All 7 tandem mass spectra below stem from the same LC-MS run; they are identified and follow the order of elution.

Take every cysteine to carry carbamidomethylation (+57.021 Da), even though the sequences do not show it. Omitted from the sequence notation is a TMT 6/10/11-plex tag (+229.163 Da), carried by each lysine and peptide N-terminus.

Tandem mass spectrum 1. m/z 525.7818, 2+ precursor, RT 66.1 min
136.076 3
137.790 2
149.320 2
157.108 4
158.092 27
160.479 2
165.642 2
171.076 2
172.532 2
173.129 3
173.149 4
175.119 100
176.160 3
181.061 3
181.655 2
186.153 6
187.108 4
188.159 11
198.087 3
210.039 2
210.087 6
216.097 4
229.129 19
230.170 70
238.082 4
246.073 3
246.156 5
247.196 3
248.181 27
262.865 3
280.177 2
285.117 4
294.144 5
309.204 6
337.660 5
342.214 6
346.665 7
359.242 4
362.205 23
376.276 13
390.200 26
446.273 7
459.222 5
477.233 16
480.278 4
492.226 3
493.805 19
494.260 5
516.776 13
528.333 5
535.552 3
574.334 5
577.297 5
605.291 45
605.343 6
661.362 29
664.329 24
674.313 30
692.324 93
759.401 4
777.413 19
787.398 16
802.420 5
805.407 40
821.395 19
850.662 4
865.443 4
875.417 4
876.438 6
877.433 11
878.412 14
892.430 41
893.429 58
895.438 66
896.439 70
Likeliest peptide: CSQSLAR (99%)
Protein match: Neurogenic locus notch homolog protein 3 (NOTCH3, Q9UM47); Stretches of unproven order: none
Annotation: 157.108 -> y1-H2O | 158.092 -> y1-NH3 | 175.119 -> y1 | 198.087 -> internal SQ-H2O | 216.097 -> internal SQ | 229.129 -> y2-NH3 | 230.170 -> intact tag | 246.156 -> y2 | 342.214 -> y3-NH3 | 359.242 -> y3 | 362.205 -> a1 | 390.200 -> b1 | 446.273 -> y4 | 459.222 -> b2-H2O | 477.233 -> b2 | 516.776 -> precursor-H2O²⁺ | 574.334 -> y5 | 577.297 -> a3 | 605.291 -> b3 | 661.362 -> y6 | 664.329 -> a4 | 674.313 -> b4-H2O | 692.324 -> b4 | 777.413 -> a5 | 787.398 -> b5-H2O | 805.407 -> b5 | 876.438 -> b6

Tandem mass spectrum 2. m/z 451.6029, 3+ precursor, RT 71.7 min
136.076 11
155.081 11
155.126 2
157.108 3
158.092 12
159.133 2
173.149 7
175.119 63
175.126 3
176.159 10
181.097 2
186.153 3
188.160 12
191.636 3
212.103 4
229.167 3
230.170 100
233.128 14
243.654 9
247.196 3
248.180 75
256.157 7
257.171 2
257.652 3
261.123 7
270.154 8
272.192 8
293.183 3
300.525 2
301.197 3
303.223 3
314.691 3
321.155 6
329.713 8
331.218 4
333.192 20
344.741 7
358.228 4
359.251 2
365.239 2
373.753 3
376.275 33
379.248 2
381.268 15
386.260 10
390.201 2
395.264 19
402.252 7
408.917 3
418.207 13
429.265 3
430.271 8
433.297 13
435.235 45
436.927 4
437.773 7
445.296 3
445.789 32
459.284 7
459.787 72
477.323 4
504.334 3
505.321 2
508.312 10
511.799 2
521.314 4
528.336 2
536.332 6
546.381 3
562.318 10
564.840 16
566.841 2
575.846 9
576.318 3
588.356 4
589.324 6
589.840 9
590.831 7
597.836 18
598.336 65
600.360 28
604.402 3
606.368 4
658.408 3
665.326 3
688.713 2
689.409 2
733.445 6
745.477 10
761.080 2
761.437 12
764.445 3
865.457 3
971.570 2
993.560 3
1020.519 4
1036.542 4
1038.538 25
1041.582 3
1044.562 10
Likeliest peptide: TKTEPYR (98%)
Protein match: N-acetylgalactosaminyltransferase 7 (GALNT7, Q86SF2); Stretches of unproven order: none
Annotation: 136.076 -> immonium Y | 157.108 -> y1-H2O | 158.092 -> y1-NH3 | 175.119 -> y1 | 230.170 -> intact tag | 303.223 -> a1 | 321.155 -> y2-NH3 | 331.218 -> b1 | 344.741 -> b2²⁺ | 386.260 -> b3-H2O²⁺ | 395.264 -> b3²⁺ | 418.207 -> y3-NH3 | 435.235 -> y3 | 459.787 -> b4²⁺ | 508.312 -> b5²⁺ | 511.799 -> y6²⁺ | 588.356 -> internal KTE | 589.840 -> b6²⁺ | 665.326 -> y5

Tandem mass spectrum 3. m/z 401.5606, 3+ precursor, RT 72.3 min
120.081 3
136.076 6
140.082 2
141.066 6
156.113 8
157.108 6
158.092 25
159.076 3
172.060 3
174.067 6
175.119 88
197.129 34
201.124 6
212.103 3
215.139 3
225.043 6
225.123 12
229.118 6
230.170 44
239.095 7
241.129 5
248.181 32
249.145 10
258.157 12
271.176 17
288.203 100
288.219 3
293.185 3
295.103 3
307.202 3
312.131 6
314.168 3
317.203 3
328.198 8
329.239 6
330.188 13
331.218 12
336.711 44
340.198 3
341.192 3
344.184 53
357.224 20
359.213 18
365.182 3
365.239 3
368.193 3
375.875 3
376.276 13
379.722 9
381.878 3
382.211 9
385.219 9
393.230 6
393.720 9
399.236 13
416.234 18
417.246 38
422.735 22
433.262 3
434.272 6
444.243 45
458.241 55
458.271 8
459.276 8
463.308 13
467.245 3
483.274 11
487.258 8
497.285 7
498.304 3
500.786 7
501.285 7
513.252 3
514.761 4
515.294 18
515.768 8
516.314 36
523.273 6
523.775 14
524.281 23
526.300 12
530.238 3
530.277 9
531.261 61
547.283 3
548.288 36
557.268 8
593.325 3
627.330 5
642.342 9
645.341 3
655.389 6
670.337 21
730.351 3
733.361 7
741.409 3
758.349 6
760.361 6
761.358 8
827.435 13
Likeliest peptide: EGDRVEIR (99%)
Protein match: Cell surface glycoprotein MUC18 (MCAM, P43121); Stretches of unproven order: none
Annotation: 157.108 -> y1-H2O | 158.092 -> y1-NH3 | 175.119 -> y1 | 201.124 -> internal VE-CO | 229.118 -> internal VE | 230.170 -> intact tag | 271.176 -> y2-NH3 | 288.203 -> y2 | 328.198 -> y5-NH3²⁺ | 331.218 -> a1 | 336.711 -> y5²⁺ | 344.184 -> b4²⁺ | 359.213 -> b1 | 385.219 -> y6-H2O²⁺ | 393.720 -> b5²⁺ | 399.236 -> y3-H2O | 416.234 -> b2 | 417.246 -> y3 | 422.735 -> y7²⁺ | 458.241 -> b6²⁺ | 498.304 -> y4-H2O | 513.252 -> b3-H2O | 516.314 -> y4 | 531.261 -> b3 | 655.389 -> y5-NH3 | 670.337 -> b4-NH3 | 827.435 -> y7-NH3

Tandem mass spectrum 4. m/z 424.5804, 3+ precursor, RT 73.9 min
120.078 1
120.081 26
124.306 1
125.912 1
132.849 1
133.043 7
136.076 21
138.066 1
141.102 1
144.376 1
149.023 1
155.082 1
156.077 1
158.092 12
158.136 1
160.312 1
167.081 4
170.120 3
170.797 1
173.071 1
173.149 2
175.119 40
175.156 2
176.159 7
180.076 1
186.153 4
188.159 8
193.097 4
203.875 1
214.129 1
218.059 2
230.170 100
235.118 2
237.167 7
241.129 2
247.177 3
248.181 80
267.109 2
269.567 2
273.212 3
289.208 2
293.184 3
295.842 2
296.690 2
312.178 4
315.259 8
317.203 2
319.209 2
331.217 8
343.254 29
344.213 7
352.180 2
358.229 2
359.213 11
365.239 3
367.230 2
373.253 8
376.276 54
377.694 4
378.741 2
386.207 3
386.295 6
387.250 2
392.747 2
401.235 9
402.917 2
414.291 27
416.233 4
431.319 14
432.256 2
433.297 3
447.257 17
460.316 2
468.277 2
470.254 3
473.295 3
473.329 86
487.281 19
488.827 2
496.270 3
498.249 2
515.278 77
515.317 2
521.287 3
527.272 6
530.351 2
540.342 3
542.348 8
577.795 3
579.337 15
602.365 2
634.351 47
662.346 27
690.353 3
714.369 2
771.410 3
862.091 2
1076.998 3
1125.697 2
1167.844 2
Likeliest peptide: NGNFHPK (90%)
Protein match: Insulin-like growth factor-binding protein 4 (IGFBP4, P22692); Stretches of unproven order: none
Annotation: 120.081 -> immonium F | 230.170 -> intact tag | 237.167 -> y2²⁺ | 344.213 -> b1 | 376.276 -> y1 | 401.235 -> b2 | 473.329 -> y2 | 487.281 -> a3 | 498.249 -> b3-NH3 | 515.278 -> b3 | 634.351 -> a4 | 662.346 -> b4

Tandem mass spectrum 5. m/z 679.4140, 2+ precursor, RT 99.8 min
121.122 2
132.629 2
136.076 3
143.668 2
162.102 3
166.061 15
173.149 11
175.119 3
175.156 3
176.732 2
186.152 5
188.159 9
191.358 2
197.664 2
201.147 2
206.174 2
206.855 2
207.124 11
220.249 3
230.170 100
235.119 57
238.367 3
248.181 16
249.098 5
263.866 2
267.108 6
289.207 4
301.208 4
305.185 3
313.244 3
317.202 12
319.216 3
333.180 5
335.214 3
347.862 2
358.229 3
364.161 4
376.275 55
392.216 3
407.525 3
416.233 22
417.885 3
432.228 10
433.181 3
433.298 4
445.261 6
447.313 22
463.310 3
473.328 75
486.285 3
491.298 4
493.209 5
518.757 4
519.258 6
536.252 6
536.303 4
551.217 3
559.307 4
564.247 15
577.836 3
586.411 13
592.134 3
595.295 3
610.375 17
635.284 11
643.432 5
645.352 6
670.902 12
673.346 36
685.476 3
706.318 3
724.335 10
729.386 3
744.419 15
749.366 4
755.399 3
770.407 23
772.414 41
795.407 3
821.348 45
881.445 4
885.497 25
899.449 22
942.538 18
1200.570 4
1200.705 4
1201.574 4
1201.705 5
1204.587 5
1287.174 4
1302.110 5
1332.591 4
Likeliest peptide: SQNNVLPK (99%)
Protein match: Probable helicase senataxin (SETX, Q7Z333); Stretches of unproven order: none
Annotation: 230.170 -> intact tag | 289.207 -> a1 | 317.202 -> b1 | 376.275 -> y1 | 445.261 -> b2 | 473.328 -> y2 | 559.307 -> b3 | 586.411 -> y3 | 645.352 -> a4 | 670.902 -> precursor-NH3²⁺ | 673.346 -> b4 | 685.476 -> y4 | 744.419 -> a5 | 772.414 -> b5 | 885.497 -> b6

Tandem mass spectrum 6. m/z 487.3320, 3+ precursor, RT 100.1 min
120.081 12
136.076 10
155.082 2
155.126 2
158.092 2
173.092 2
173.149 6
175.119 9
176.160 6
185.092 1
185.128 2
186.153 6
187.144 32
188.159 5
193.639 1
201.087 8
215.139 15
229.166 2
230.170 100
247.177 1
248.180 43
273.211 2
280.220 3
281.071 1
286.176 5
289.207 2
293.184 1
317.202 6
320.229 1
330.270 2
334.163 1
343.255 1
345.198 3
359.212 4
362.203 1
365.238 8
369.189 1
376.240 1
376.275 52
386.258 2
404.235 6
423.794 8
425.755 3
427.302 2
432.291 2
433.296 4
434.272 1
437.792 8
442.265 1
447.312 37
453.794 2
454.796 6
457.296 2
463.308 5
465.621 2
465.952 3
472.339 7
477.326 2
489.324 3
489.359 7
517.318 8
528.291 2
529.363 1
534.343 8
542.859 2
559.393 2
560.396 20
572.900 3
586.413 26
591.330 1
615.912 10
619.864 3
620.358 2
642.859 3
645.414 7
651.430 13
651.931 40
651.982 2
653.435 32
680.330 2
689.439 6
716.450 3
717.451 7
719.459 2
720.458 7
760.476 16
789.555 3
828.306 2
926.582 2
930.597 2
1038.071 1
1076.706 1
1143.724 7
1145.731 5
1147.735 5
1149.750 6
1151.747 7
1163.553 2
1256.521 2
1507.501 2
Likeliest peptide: SSLKPIK (98%)
Protein match: Nipped-B-like protein (NIPBL, Q6KC79); Stretches of unproven order: none
Annotation: 230.170 -> intact tag | 289.207 -> a1 | 317.202 -> b1 | 376.240 -> a2 | 376.275 -> y1 | 404.235 -> b2 | 437.792 -> b4²⁺ | 472.339 -> y4²⁺ | 489.324 -> a3 | 489.359 -> y2 | 517.318 -> b3 | 534.343 -> b6-NH3²⁺ | 542.859 -> b6²⁺ | 586.413 -> y3

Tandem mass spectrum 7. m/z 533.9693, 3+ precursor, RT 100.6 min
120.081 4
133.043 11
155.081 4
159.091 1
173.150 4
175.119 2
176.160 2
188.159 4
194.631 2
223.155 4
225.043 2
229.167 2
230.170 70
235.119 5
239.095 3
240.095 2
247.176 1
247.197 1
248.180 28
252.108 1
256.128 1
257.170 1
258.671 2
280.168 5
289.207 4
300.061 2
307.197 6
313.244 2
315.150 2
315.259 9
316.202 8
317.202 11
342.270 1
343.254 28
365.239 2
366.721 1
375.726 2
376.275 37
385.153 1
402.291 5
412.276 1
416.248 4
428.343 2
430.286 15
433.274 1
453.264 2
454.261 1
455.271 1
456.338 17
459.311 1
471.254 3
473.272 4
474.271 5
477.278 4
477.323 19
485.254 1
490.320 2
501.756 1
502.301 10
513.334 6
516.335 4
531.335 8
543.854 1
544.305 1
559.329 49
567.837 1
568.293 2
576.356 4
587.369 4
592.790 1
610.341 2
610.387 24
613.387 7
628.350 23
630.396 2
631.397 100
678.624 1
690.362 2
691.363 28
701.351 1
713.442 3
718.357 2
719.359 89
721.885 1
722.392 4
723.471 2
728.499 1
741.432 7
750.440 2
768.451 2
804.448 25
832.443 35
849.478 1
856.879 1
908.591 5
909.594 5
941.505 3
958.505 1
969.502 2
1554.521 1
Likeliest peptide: SLECLHPGTK (99%)
Protein match: Complement factor I (CFI, P05156); Stretches of unproven order: P7-G8
Annotation: 133.043 -> immonium C(cam) | 155.081 -> internal PG | 230.170 -> intact tag | 235.119 -> internal HP | 256.128 -> internal PGT | 258.671 -> y3-H2O²⁺ | 289.207 -> a1 | 307.197 -> y4-H2O²⁺ | 316.202 -> y4²⁺ | 317.202 -> b1 | 375.726 -> y5-H2O²⁺ | 376.275 -> y1 | 402.291 -> a2 | 412.276 -> b2-H2O | 430.286 -> b2 | 459.311 -> y2-H2O | 477.323 -> y2 | 485.254 -> b6²⁺ | 516.335 -> y3-H2O | 531.335 -> a3 | 559.329 -> b3 | 613.387 -> y4-H2O | 631.397 -> y4 | 691.363 -> a4 | 701.351 -> b4-H2O | 719.359 -> b4 | 750.440 -> y5-H2O | 768.451 -> y5 | 804.448 -> a5 | 832.443 -> b5 | 941.505 -> a6 | 969.502 -> b6

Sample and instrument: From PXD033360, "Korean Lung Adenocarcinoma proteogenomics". The biological source of the sample is Homo sapiens. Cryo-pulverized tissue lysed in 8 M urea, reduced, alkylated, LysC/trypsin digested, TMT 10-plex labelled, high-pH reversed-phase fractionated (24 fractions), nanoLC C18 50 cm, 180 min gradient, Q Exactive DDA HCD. Protein digestion was performed with trypsin. The instrument in this experiment was Q Exactive; ions were fragmented by HCD.